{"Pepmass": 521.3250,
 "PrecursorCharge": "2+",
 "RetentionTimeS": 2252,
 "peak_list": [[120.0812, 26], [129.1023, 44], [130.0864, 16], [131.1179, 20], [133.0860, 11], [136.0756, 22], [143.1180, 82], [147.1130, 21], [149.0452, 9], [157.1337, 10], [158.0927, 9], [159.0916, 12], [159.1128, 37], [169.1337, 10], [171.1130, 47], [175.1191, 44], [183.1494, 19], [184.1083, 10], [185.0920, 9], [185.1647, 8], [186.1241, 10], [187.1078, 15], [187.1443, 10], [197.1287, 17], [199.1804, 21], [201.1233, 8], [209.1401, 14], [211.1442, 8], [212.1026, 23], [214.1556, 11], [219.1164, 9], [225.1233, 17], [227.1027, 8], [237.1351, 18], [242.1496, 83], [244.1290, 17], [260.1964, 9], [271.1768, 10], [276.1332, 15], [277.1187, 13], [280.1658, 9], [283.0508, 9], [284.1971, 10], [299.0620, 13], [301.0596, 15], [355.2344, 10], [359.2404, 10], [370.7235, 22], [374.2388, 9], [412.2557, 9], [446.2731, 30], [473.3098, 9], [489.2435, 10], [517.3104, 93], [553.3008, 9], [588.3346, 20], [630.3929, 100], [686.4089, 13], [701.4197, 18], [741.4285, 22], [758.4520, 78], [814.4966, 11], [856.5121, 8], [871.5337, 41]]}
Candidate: AVIQIASALR
Probability correct: 99%
PTMs: none
Formula: C46H84N14O13
Calculated monoisotopic mass: 1040.6342 Da
Mass error: +1.2 ppm
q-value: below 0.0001
From protein: Enoyl-[acyl-carrier-protein] reductase, mitochondrial (Mecr, Q9DCS3)
Protein's organism: Mus musculus
Peptide ends: one end was not made by the enzyme
Ions assigned: 143.1180 -> a2, 158.0927 -> y1-NH3, 171.1130 -> b2, 175.1191 -> y1, 214.1556 -> int IQ-CO, 242.1496 -> int IQ, 271.1768 -> y2-NH3, 284.1971 -> b3, 355.2344 -> int IQI, 359.2404 -> y3, 370.7235 -> y7-H2O(2+), 412.2557 -> b4, 446.2731 -> y4, 517.3104 -> y5, 630.3929 -> y6, 741.4285 -> y7-NH3, 758.4520 -> y7, 871.5337 -> y8

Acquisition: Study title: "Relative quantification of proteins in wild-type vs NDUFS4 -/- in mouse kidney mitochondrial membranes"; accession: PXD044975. The sample analysed here came from Mus musculus. Experimental condition: material: kidney mitochondrial membranes; genotype: wild type; health: healthy; time: age 4-5 weeks. Protease for the digest: trypsin. Fragment spectra were generated by HCD and measured on Q Exactive HF.